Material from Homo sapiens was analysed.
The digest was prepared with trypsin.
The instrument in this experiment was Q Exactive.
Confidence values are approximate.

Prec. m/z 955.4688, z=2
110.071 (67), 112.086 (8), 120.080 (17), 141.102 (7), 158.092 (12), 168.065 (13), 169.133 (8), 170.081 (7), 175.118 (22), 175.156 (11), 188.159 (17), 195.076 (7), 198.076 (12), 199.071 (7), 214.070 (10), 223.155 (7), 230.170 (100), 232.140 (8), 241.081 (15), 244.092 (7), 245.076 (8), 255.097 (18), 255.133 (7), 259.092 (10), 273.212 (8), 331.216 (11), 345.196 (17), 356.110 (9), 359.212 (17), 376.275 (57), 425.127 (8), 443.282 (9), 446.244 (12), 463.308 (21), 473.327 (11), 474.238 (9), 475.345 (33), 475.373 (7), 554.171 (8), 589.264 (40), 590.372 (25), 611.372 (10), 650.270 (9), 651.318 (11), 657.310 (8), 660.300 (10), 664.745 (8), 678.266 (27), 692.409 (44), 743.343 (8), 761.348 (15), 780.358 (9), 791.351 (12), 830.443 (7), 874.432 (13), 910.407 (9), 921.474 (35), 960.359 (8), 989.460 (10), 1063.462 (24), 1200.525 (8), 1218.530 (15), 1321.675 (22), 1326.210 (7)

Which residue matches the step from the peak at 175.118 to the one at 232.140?
The distance between the peaks is 57.022, which fits the residue mass of glycine (G), 57.021.

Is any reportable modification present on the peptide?
Yes: a TMT 6/10/11-plex tag on the N-terminus and deamidation on N3.

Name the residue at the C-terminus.
Arginine (R).

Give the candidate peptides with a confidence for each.
(+229.16)-DEN(+0.98)ATLDGGDVLFTGR
ID confidence: confident, 99%
Next best: -

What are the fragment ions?
230.17	whole tag
692.41	y6
589.26	b3
921.47	y9
1321.68	y13
175.12	y1
345.20	b1
120.08	immonium F
1218.53	b10
761.35	b5
874.43	b6
158.09	y1-NH3
446.24	a2
989.46	b7
660.30	b4
474.24	b2
112.09	immonium R-NH3
232.14	y2
1200.53	b10-H2O
743.34	b5-H2O

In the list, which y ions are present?
y1, y2, y6, y9 and y13.

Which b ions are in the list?
b1, b2, b3, b4, b5, b6, b7 and b10.

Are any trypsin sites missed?
None.